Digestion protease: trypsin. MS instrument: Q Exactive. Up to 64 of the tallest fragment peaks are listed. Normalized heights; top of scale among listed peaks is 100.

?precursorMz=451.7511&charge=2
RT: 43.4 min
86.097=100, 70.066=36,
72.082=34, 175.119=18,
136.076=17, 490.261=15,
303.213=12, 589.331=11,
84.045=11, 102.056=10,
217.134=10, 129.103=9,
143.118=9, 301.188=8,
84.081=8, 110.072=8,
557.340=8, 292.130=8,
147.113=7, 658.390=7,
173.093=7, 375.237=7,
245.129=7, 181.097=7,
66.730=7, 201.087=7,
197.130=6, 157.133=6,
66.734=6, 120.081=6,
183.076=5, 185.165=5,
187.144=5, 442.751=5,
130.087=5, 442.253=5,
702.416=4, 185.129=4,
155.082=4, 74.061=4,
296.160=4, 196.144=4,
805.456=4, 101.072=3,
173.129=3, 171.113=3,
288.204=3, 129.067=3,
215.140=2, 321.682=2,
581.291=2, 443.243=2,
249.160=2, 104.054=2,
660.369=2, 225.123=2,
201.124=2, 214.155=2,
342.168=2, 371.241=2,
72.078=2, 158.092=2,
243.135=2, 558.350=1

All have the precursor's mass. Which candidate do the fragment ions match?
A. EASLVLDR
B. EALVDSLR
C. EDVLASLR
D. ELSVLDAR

Final answer: B, EALVDSLR.

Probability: 99%
Ion assignments: 72.082: immonium V; 84.045: immonium E-H2O; 86.097: immonium L/I; 102.056: a1; 157.133: AL-CO internal; 158.092: y1-NH3; 173.093: a2; 173.129: SL-CO internal; 175.119: y1; 183.076: b2-H2O; 185.129: AL internal; 201.087: b2; 201.124: SL internal; 288.204: y2; 296.160: b3-H2O; 375.237: y3; 442.751: p-H2O++; 443.243: p-NH3++; 490.261: y4; 589.331: y5; 702.416: y6